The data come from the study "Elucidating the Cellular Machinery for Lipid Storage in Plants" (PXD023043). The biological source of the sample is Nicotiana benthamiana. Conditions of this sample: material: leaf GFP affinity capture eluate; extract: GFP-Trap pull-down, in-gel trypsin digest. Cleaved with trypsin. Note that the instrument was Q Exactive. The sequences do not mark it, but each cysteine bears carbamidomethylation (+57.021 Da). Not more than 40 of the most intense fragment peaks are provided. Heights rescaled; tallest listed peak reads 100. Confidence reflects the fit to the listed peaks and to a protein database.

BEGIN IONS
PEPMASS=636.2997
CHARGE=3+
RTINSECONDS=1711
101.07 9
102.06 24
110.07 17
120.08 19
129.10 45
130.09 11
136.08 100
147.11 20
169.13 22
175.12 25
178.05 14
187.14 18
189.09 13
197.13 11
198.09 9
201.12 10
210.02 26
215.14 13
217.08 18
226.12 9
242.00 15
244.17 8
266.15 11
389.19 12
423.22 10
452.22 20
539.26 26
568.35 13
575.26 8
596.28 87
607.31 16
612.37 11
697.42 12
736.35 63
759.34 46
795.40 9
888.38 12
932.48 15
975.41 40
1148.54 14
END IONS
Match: KSEYVEPVSEYGSGYGR
Confidence: 0.99
PTMs: none; Molecular formula: C84H123N21O30; Monoisotopic mass: 1905.8745 Da; Matched intensity: 63%; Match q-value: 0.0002; Source protein: Uncharacterized protein At5g39570 (LOC107774073, A0A1S3Y9T1); Observed mass: 1905.877 Da; Order not fixed by the main ion series: K1-V5, P7-V8, G14-G16
Annotated peaks:
- imm. E, 102.06
- imm. Y, 136.08
- internal PV-28, 169.13
- y1, 175.12
- internal SE-28, 189.09
- internal PV, 197.13
- internal SE, 217.08
- y4, 452.22
- y5, 539.26
- y6, 596.28
- b5, 607.31
- b6, 736.35
- y7, 759.34
- y8, 888.38
- b8, 932.48
- y9, 975.41
- b10, 1148.54